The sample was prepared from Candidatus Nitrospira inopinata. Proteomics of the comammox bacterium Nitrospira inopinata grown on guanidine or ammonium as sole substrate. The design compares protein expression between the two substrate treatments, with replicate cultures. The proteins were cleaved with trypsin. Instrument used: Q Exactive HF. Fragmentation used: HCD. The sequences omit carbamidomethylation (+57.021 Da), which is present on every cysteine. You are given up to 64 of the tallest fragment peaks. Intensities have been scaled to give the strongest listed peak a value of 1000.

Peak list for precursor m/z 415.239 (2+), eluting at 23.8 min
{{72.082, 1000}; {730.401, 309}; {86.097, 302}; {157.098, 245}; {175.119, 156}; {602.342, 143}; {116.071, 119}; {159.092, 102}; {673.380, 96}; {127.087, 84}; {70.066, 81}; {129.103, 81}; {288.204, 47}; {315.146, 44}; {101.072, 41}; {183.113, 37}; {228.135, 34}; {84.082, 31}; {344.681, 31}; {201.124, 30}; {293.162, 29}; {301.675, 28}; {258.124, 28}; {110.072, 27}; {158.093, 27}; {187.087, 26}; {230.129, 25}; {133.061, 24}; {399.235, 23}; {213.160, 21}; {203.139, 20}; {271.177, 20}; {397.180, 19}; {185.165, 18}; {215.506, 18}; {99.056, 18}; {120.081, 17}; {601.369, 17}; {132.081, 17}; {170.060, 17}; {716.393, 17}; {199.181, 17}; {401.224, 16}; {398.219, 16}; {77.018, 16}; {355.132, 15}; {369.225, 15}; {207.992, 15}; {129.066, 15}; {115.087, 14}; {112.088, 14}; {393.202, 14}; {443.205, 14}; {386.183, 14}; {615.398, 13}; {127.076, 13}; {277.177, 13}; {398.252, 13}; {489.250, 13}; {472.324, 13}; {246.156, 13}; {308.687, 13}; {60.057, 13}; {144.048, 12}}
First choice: VGAWQIR 0.95
Modifications: none
Share of listed intensity explained: 75%
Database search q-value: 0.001
Observed mass: 828.463 Da
Marked peaks:
72.082	imm(V)
86.097	imm(L/I)
101.072	imm(Q)
112.088	imm(R-17)
129.066	internal GA
129.103	a2
157.098	b2
158.093	y1-17
159.092	imm(W)
175.119	y1
228.135	b3
230.129	internal AW-28
258.124	internal AW
271.177	y2-17
288.204	y2
293.162	y4-17^2+
301.675	y4^2+
315.146	internal WQ
386.183	internal AWQ
398.252	y3-18
399.235	y3-17
443.205	internal GAWQ
602.342	y4
673.380	y5
730.401	y6